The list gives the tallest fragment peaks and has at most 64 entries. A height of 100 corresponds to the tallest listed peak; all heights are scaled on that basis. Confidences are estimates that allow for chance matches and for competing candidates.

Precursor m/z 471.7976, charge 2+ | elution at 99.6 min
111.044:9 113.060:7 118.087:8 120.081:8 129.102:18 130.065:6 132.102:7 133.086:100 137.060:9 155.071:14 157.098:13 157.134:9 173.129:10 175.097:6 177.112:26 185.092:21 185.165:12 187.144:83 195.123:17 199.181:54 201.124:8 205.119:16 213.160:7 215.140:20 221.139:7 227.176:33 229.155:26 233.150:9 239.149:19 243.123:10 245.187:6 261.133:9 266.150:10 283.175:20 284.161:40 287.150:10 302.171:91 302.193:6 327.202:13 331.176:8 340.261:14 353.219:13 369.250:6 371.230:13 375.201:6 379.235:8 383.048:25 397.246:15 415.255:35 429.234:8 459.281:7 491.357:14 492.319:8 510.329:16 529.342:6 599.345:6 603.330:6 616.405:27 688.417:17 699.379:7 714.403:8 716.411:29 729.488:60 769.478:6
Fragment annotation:
- y1, 118.087
- y2, 205.119
- y3, 302.171
- y4, 415.255
- y6, 603.330
- y7, 716.411
- b2, 227.176
- b3, 340.261
- y3-H2O, 284.161
- y4-H2O, 397.246
- b5-H2O, 510.329
- a2, 199.181
What it could be:
1. ILISTLPSV	99%
Mass error: +1.0 ppm; Intensity explained: 31%; Backbone bonds with an ion: 6 of 8; Species: Homo sapiens; Neutral mass: 941.581 Da

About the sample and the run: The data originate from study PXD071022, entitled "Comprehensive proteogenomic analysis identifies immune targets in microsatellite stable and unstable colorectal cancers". Sample organism: Homo sapiens. Undigested sample; no protease applied. The data come from Orbitrap Ascend.